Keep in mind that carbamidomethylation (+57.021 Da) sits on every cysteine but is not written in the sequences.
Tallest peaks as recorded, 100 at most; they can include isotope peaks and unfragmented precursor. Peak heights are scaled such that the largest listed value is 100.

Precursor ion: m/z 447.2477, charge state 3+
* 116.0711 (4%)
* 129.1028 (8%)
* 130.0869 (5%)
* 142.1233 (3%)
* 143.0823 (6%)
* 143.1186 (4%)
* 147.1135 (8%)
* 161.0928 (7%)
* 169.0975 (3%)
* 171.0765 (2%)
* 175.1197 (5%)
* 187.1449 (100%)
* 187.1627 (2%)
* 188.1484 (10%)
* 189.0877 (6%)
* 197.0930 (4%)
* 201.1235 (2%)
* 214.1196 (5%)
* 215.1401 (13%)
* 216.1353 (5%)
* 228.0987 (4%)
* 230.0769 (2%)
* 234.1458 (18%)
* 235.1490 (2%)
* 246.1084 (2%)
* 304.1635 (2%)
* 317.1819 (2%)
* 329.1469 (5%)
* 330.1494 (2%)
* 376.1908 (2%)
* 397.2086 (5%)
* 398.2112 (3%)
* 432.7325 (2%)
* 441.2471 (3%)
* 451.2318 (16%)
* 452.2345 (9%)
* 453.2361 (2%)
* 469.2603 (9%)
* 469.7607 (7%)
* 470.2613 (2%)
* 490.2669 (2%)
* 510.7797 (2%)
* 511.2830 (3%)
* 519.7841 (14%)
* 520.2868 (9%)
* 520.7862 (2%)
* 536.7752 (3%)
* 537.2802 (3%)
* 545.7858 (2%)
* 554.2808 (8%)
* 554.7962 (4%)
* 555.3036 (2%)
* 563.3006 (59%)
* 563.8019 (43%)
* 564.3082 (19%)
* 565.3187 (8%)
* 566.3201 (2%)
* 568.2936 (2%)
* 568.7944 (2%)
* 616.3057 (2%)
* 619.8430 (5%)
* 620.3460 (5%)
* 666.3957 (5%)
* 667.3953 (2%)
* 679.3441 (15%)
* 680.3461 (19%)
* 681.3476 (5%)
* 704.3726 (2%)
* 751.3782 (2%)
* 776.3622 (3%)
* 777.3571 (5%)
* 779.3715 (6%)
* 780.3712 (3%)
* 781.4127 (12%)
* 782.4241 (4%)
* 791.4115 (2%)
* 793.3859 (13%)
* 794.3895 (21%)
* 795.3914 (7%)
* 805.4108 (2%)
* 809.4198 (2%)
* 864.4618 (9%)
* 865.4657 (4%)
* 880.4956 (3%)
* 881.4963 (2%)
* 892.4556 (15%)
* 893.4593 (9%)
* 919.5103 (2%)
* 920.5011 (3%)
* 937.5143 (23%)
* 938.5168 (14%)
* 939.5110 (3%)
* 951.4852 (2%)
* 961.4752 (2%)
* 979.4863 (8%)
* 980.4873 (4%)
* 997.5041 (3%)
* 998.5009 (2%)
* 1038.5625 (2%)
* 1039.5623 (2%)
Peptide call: TLSTGVDRYISK, very strong, 99%
Mods: none
Molecular formula: C58H98N16O20
Monoisotopic mass: 1338.7143 Da
Error: +5.2 ppm
Intensity explained: 57%
Protein: Complement C3 (C3, Q2UVX4)
Protein's organism: Bos taurus
Precursor neutral mass: 1338.721 Da
Identified fragments: 129.1028 = y1-H2O; 130.0869 = y1-NH3; 147.1135 = y1; 161.0928 = ST-CO internal; 171.0765 = ST-H2O internal; 187.1449 = a2; 188.1484 = a2 M+1; 189.0877 = ST internal; 201.1235 = LS internal; 215.1401 = b2; 216.1353 = y2-H2O; 228.0987 = STG-H2O internal; 234.1458 = y2; 235.1490 = y2 M+1; 246.1084 = STG internal; 441.2471 = precursor-H2O(3+); 469.2603 = y8(2+); 469.7607 = y8(2+) M+1; 470.2613 = y8(2+) M+2; 510.7797 = y9-H2O(2+); 511.2830 = y9-H2O(2+) M+1; 519.7841 = y9(2+); 520.2868 = RYIS internal; 563.3006 = y10(2+); 563.8019 = y10(2+) M+1; 564.3082 = y10(2+) M+2; 619.8430 = y11(2+); 620.3460 = y11(2+) M+1; 666.3957 = y5; 667.3953 = y5 M+1; 880.4956 = y7; 881.4963 = y7 M+1; 919.5103 = y8-H2O; 937.5143 = y8; 938.5168 = y8 M+1; 1038.5625 = y9; 1039.5623 = y9 M+1

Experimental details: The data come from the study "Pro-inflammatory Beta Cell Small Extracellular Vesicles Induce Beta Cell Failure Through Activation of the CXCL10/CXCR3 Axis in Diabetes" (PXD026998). This sample is of Mus musculus origin. Recorded for this sample: strain: MIN6; material: small extracellular vesicles from beta cells; treatment: pro-inflammatory cytokines. Protease for the digest: trypsin. Measured on Orbitrap Fusion Lumos (HCD).